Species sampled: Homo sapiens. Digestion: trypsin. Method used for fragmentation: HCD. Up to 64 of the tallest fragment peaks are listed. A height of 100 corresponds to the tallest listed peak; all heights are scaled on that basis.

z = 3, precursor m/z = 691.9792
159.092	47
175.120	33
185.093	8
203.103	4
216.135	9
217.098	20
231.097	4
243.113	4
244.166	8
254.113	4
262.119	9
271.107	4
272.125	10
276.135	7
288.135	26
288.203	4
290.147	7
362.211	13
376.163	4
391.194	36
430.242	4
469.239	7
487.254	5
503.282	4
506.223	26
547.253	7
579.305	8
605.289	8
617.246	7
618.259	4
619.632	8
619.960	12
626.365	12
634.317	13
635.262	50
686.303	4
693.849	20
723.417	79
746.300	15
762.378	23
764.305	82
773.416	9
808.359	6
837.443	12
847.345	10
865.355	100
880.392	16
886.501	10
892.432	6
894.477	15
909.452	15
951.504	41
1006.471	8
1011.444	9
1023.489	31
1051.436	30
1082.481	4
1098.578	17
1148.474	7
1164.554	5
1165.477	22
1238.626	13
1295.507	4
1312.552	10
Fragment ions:
175.12	y1+ +R
290.15	y2+ +D
391.19	y3+ +T
506.22	y4+ +D
635.26	y5+ +E
764.31	y6+ +E
865.36	y7+ +T
1051.44	y8+ +W
1165.48	y9+ +N
1312.55	y10+ +F
216.14	b2+ +KS
487.25	b5+ +PSS
634.32	b6+ +F
762.38	b7+ +Q
909.45	b8+ +F
1023.49	b9+ +N
605.29	b10++ +W
617.25	y5-H2O+
746.30	y6-H2O+
847.35	y7-H2O+
1295.51	y10-NH3+
469.24	b5-H2O+
892.43	b8-NH3+
1006.47	b9-NH3+
686.30	parent-NH3+++
185.09	internal-SP
203.10	internal-TE-CO
231.10	internal-TE
254.11	internal-SPS-H2O
262.12	internal-FN
272.13	internal-SPS
276.14	internal-FQ
288.14	internal-WT
547.25	internal-PSSFQ
159.09	W immonium
Ranked matches:
#1 KSPSSFQFNWTEEDTDR, probability 0.99
Mods: none
Elemental formula: C90H128N24O33
Error: +4.0 ppm
Explained intensity: 65%
Source protein: TATA box-binding protein-associated factor RNA polymerase I subunit B (TAF1B, Q53T94)
Position in protein: 470-486
Observed mass: 2072.916 Da
Order not fixed by the main ion series: K1-S2, P3-S5